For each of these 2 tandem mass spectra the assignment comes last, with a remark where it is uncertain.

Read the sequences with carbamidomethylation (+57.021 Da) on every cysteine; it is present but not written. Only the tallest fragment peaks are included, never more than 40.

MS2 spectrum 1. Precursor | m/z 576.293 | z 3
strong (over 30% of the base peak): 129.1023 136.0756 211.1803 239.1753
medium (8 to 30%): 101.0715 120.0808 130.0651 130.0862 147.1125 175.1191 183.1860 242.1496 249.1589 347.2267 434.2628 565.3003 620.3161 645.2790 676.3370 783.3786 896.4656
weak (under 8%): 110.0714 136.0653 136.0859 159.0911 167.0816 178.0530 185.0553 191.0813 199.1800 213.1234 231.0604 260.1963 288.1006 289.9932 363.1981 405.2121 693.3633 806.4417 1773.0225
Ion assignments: 147.1125: y1 +K, 260.1963: y2 +L, 347.2267: y3 +S, 434.2628: y4 +S, 565.3003: y5 +M, 693.3633: y6 +Q, 806.4417: y7 +L, 231.0604: b2 +DN(deam), 645.2790: b6, 129.1023: y1-H2O, 130.0862: y1-NH3, 676.3370: y6-NH3, 405.2121: YLQ internal, 101.0715: immonium Q, 136.0756: immonium Y
Candidate: DN(deam)AKNTLYLQMSSLK
Est. probability: 95%
Theoretical neutral mass: 1725.8607 Da

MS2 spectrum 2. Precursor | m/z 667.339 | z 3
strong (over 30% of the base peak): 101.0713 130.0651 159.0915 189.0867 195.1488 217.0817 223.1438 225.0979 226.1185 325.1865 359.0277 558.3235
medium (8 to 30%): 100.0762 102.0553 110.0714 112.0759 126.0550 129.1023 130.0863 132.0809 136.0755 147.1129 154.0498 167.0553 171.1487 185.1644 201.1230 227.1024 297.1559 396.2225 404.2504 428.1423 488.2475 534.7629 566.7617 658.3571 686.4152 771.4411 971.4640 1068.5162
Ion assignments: 147.1129: y1 +K, 404.2504: y3 +TK(fo), 566.7617: y9^2+, 297.1559: b3 +APQ, 396.2225: b4 +V, 658.3571: b6 +YV, 771.4411: b7 +L, 129.1023: y1-H2O, 130.0863: y1-NH3, 971.4640: y8-CH4SO, 1068.5162: y9-CH4SO, 534.7629: y9-CH4SO^2+, 101.0713: immonium Q, 102.0553: immonium E, 136.0755: immonium Y
Candidate: APQVYVLPPPEEEM(ox)TK(fo)K
Est. probability: 40%

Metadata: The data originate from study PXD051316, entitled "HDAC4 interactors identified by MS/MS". This one is from Homo sapiens. The peptides result from digestion with trypsin. Note that fragmentation was by HCD.